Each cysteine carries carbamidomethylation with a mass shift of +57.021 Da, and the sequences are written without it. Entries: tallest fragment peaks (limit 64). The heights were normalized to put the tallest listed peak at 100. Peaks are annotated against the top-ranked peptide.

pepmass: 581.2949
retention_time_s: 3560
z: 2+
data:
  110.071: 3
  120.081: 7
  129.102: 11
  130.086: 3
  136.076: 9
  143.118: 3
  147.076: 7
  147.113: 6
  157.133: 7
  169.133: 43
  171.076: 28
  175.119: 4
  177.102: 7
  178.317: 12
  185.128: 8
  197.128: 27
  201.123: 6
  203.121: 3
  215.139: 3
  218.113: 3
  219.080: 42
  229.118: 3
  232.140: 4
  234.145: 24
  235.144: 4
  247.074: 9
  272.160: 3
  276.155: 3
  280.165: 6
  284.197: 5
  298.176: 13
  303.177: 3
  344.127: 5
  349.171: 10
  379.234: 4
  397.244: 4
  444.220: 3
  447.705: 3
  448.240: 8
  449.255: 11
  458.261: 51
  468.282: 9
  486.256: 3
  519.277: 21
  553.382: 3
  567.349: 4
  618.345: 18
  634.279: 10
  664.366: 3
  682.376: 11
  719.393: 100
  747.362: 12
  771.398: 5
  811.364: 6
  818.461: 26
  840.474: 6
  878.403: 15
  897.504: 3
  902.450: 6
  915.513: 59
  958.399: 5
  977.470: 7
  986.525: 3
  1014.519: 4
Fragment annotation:
- 129.102: y1-H2O
- 130.086: y1-NH3
- 147.113: y1
- 169.133: internal-PV-CO
- 197.128: internal-PV
- 201.123: internal-VT
- 219.080: a2
- 234.145: y2
- 247.074: b2
- 272.160: internal-TVA
- 280.165: internal-PVT-H2O
- 298.176: internal-PVT
- 344.127: b3
- 349.171: y3
- 397.244: internal-PVTV
- 448.240: y4
- 449.255: y9-H2O++
- 458.261: y9++
- 468.282: internal-PVTVA
- 519.277: y5
- 567.349: internal-PVTVAV
- 618.345: y6
- 719.393: y7
- 818.461: y8
- 897.504: y9-H2O
- 915.513: y9
Assignment: DMPVTVAVDSK
P(correct): 99%
Cleavages seen: 9 of 10; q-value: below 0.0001; Order not fixed by the main ion series: D1-M2

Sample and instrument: Experimental condition: organism: Homo sapiens; method: Orbitrap Fusion Lumos, trypsin digest, EThcD. Protease used: trypsin. Fragmentation was carried out by HCD.